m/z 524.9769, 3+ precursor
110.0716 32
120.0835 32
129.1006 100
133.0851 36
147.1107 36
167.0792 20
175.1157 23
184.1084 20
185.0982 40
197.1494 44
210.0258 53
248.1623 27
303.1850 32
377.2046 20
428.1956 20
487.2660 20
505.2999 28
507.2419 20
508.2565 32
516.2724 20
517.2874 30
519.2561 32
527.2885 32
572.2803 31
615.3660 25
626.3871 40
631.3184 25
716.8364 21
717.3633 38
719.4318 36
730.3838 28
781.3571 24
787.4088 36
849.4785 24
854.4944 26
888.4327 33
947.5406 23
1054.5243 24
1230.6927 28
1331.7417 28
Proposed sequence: KLTPSVVETLKETK [0.99]
Modified residues: none
Precursor mass error: -2.9 ppm
Share of listed intensity explained: 32%
Cleavages seen: 8 of 13
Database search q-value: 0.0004
Residues whose order the peaks leave open: K1-L2, P4-V6, V7-E8, T9-L10
Annotation:
y1-H2O	129.1006
b6	626.3871
y6	719.4318
y1	147.1107
y11	1230.6927
y12	1331.7417
y4	505.2999
y2	248.1623
b8	854.4944
y8	947.5406
y3	377.2046

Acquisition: The sample was obtained from Bacillus thuringiensis. Digestion: trypsin. The experiment used TripleTOF 6600 as its mass spectrometer.